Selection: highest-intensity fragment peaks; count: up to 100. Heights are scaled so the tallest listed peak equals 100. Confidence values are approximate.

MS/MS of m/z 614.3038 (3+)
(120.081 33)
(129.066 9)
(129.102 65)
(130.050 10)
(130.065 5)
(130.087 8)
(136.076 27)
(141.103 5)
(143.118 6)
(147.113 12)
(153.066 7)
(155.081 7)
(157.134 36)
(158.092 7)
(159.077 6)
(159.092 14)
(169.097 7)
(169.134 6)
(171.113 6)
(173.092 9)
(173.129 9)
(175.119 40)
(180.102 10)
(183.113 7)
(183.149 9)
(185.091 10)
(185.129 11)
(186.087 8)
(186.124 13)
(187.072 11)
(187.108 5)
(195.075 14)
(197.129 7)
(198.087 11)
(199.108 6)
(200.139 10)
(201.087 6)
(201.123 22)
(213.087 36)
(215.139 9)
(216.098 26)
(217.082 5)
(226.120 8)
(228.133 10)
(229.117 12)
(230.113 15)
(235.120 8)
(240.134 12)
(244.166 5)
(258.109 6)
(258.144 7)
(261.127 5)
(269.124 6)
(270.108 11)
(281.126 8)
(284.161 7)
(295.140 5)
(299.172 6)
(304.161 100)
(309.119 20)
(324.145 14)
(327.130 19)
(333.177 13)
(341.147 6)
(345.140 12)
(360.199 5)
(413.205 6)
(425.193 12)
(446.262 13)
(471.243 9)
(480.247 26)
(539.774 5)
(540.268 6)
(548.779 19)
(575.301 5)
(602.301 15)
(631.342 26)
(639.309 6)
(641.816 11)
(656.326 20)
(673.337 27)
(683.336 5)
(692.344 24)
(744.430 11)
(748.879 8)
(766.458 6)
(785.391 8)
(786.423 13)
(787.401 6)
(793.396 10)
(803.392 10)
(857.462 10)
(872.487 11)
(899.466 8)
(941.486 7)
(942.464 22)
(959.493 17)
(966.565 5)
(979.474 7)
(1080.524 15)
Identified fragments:
304.16	y2
175.12	y1
213.09	b2-H2O
480.25	y8++
692.34	y11++
942.46	y8-NH3
327.13	b3-H2O
548.78	y9++
959.49	y8
159.09	immonium W
345.14	b3
425.19	internal TWH
641.82	y10++
130.05	b1
471.24	y8-H2O++
748.88	y12++
979.47	b8
941.49	y8-H2O
158.09	y1-NH3
540.27	y9-NH3++
539.77	y9-H2O++
683.34	y11-H2O++
Rank 1: [+42.0106]-STNITWHPSLSRDER
Match confidence: 99%
Could also be: -
Modified residues: acetylation on the N-terminus; Molecular formula: C78H121N25O27; Error: +1.7 ppm; Bonds covered: 9 of 14; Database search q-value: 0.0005; Source protein: Adenylyl-sulfate kinase (AA0117_g260, A0A177DT11); Protein positions: 2-16; Neutral mass: 1839.890 Da

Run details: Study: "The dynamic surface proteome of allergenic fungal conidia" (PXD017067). Proteins were subjected to digestion with trypsin. The instrument used was Q Exactive.